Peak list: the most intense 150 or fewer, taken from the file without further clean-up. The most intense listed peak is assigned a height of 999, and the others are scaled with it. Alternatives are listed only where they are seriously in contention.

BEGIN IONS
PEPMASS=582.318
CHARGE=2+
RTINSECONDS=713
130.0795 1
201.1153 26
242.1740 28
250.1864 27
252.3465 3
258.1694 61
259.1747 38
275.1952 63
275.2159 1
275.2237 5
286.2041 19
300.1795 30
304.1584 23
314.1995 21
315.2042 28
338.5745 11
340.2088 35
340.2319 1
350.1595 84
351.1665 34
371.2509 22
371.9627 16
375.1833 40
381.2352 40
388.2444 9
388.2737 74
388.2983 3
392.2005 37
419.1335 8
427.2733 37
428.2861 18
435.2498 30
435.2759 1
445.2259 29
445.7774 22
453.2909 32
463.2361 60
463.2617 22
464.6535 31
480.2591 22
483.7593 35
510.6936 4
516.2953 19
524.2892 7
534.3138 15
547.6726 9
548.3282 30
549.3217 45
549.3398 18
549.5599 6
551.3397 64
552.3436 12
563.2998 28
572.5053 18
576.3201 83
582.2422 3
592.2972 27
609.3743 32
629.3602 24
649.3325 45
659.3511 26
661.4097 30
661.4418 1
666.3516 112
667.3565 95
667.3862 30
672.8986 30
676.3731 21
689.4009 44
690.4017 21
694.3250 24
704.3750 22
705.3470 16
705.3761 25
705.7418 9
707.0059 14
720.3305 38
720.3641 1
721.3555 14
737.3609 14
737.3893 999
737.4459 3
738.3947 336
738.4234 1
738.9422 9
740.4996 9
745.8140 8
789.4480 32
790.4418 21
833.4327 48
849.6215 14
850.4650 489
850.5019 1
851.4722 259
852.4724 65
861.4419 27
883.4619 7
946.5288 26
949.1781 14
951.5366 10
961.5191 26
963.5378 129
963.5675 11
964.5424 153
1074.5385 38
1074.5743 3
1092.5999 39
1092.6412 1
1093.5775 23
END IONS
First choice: AELLADYLQK, probability 98%
PTMs: none | Chemical formula: C53H86N12O17 | Calculated monoisotopic mass: 1162.6234 Da | Matched intensity: 56% | From protein: Putative malate dehydrogenase 1B (Mdh1b, Q5F204) | Location: 18-27 | Observed mass: 1162.621 Da | Residues whose order the peaks leave open: D6-K10
Explained peaks: 649.3325 [y5-17], 666.3516 [y5], 667.3565 [y5 iso1], 720.3641 [y6-17], 737.3893 [y6], 738.3947 [y6 iso1], 833.4327 [y7-17], 850.4650 [y7], 851.4722 [y7 iso1], 852.4724 [y7 iso2], 946.5288 [y8-17], 963.5378 [y8], 964.5424 [y8 iso1], 1074.5743 [y9-18], 1092.5999 [y9]

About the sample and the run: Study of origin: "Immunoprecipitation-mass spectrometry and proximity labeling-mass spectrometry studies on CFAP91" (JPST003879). Species sampled: Mus musculus. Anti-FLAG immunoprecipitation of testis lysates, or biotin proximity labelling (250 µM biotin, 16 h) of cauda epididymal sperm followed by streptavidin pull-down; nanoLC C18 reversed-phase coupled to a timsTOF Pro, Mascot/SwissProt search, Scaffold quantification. Proteolysis: trypsin.